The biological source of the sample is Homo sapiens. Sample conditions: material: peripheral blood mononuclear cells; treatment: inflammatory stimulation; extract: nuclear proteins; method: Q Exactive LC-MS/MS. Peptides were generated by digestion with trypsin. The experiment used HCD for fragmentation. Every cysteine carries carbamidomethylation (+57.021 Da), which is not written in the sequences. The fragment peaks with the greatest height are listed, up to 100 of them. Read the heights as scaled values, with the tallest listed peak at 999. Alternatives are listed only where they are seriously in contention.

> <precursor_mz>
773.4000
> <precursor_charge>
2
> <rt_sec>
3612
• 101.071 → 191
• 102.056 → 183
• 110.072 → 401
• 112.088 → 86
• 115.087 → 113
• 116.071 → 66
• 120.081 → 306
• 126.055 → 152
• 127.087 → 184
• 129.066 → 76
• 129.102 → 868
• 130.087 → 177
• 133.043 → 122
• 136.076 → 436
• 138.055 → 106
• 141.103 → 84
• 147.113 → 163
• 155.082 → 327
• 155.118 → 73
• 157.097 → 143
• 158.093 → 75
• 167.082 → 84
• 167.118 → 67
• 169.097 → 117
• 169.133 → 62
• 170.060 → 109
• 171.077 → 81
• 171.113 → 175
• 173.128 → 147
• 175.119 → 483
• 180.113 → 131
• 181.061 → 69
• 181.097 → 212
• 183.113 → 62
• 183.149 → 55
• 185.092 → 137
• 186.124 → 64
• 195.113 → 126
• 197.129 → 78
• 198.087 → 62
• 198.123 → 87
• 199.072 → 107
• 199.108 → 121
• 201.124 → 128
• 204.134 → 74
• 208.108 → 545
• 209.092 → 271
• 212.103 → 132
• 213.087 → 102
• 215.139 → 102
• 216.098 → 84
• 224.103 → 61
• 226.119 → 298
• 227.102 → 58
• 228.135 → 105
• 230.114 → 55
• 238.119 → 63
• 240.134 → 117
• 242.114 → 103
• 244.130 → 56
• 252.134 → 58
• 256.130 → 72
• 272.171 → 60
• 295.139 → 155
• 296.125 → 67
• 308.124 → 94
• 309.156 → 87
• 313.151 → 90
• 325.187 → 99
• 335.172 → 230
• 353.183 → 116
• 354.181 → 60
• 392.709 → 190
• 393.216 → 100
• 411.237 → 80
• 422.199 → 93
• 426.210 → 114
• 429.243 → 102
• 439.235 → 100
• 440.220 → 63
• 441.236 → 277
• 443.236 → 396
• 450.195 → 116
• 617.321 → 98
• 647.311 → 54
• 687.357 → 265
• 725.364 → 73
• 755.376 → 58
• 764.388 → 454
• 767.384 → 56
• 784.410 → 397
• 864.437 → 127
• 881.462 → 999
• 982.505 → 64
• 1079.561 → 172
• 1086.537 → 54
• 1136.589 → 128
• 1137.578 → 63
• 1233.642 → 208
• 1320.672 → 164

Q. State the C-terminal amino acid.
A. Arginine [R].

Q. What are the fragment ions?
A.
175.119 y1 +R
443.236 y4 +PGN
687.357 y6 +PF
784.410 y7 +P
392.709 y7^2
881.462 y8 +P
441.236 y8^2
982.505 y9 +T
1079.561 y10 +P
1136.589 y11 +G
1233.642 y12 +P
617.321 y12^2
1320.672 y13 +S
226.119 b2 +QP
313.151 b3 +S
158.093 y1-NH3
426.210 y4-NH3
767.384 y7-NH3
864.437 y8-NH3
208.108 b2-H2O
209.092 b2-NH3
295.139 b3-H2O
296.125 b3-NH3
450.195 b5-NH3
647.311 b7-H2O
1086.537 b11-NH3
101.071 a1
198.123 a2
764.388 precursor-H2O^2
127.087 int(PG-CO)
155.082 int(PG)
157.097 int(PS-CO)
167.082 int(PS-H2O)
167.118 int(PP-CO)
171.113 int(PT-CO)
181.097 int(PT-H2O)
185.092 int(PS)
195.113 int(PP)
199.108 int(PT)
224.103 int(SPG-H2O)
238.119 int(GPT-H2O)
242.114 int(SPG)
252.134 int(PGP)
256.130 int(GPT)
353.183 int(PGPT)
393.216 int(PTPP)
439.235 int(PPPF)
112.088 imm. R-NH3
120.081 imm. F

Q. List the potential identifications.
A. QPSPGPTPPPFPGNR
Posterior probability: 90%
Also possible: nothing close